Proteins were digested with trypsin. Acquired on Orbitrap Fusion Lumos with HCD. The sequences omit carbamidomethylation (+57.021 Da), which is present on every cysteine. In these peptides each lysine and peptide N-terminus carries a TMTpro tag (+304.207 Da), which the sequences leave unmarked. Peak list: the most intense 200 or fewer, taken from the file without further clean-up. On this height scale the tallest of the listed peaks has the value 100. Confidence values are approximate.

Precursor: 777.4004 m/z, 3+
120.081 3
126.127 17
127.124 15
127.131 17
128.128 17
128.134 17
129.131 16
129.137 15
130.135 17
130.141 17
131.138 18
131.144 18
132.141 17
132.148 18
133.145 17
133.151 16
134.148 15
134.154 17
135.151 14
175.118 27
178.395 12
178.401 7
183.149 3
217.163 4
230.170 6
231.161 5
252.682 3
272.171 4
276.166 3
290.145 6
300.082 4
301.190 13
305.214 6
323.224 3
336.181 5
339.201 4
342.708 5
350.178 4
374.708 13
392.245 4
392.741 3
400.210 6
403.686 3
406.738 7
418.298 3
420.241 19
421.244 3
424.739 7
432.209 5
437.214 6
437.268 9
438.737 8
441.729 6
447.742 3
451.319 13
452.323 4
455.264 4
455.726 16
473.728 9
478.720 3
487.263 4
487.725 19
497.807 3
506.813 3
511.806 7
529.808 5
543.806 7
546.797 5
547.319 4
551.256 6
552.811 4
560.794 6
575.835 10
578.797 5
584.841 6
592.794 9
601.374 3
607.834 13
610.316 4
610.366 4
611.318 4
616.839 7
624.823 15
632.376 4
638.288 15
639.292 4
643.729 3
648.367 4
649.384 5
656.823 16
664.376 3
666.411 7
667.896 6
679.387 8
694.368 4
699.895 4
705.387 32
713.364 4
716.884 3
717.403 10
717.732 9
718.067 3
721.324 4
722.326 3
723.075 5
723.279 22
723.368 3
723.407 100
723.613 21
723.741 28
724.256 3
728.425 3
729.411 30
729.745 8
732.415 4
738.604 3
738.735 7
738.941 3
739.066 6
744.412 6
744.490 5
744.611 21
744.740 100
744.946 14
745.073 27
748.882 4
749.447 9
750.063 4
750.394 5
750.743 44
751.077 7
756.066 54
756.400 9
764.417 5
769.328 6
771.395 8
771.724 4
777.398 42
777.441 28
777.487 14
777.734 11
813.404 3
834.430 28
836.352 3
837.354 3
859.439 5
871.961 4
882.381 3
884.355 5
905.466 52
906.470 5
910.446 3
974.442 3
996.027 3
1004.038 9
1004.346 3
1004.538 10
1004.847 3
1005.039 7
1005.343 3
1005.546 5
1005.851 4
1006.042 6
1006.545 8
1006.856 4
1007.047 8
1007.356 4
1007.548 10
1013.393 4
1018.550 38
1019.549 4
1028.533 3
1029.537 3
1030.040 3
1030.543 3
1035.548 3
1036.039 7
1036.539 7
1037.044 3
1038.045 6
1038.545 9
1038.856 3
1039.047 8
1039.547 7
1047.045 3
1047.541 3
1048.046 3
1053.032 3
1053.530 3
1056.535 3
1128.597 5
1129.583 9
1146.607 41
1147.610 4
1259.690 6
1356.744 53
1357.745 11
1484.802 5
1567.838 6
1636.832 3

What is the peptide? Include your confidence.
RAS[+79.9663]M[+15.9949]QPIQIAEGTGITTR (confident, 99%)

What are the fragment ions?
126.127 = tag reporter, 127.124 = tag reporter, 127.131 = tag reporter, 128.128 = tag reporter, 128.134 = tag reporter, 129.131 = tag reporter, 129.137 = tag reporter, 130.135 = tag reporter, 130.141 = tag reporter, 131.138 = tag reporter, 131.144 = tag reporter, 132.141 = tag reporter, 132.148 = tag reporter, 133.145 = tag reporter, 133.151 = tag reporter, 134.148 = tag reporter, 134.154 = tag reporter, 135.151 = tag reporter, 175.118 = y1, 231.161 = b1^2+, 276.166 = y2, 301.190 = b3-98^2+, 305.214 = intact tag, 339.201 = internal-QPI, 350.178 = b3^2+, 374.708 = b4-98^2+, 438.737 = b5-98^2+, 478.720 = b5-18^2+, 487.263 = b6-98^2+, 487.725 = b5^2+, 543.806 = b7-98^2+, 547.319 = y5, 592.794 = b7^2+, 601.374 = b3-98, 607.834 = b8-98^2+, 648.367 = y6, 656.823 = b8^2+, 664.376 = b9-98^2+, 699.895 = b10-98^2+, 705.387 = y7, 713.364 = b9^2+, 744.740 = precursor-98^3+, 745.073 = precursor-98^3+ isotope, 748.882 = b10^2+, 756.066 = precursor-64^3+, 756.400 = precursor-64^3+ isotope, 764.417 = b11-98^2+, 771.395 = precursor-18^3+, 771.724 = precursor-18^3+ isotope, 777.398 = precursor^3+, 777.734 = precursor^3+ isotope, 813.404 = b11^2+, 834.430 = y8, 871.961 = b14-98^2+, 905.466 = y9, 906.470 = y9 isotope, 910.446 = b5-64, 974.442 = b5, 1018.550 = y10, 1019.549 = y10 isotope, 1128.597 = y11-18, 1129.583 = y11-17, 1146.607 = y11, 1147.610 = y11 isotope, 1259.690 = y12, 1356.744 = y13, 1357.745 = y13 isotope, 1484.802 = y14, 1567.838 = y15-64

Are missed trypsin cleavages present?
Total missed: 1 (after R1).